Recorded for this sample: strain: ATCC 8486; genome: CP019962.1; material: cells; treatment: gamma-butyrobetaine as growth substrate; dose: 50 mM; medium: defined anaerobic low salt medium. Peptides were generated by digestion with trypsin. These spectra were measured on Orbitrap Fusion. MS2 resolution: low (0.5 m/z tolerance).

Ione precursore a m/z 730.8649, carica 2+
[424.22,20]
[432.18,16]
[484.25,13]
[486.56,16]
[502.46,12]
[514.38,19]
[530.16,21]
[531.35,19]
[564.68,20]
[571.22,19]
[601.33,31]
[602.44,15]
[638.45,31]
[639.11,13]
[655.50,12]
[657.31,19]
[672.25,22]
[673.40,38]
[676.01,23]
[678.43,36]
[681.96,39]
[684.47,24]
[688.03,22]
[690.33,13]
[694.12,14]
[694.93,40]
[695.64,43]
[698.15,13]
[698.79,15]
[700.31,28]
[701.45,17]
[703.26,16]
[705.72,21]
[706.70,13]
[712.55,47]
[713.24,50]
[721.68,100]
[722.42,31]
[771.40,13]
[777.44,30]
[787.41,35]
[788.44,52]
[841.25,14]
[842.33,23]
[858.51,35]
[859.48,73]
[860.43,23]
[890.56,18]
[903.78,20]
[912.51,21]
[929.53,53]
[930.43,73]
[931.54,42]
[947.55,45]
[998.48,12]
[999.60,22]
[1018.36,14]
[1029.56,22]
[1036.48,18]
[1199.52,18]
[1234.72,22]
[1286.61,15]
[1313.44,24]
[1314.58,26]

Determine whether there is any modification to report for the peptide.
The answer is no.

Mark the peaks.
777.44  y7
890.56  y8 +L
947.55  y9 +G
1018.36  y10 +A
1234.72  y12 +TD
514.38  b5
571.22  b6 +G
684.47  b7 +L
999.60  b10 +DAE
1286.61  b13 +SEA
721.68  p-H2O++

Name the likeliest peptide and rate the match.
IITDAGLDAESEAR - 0.99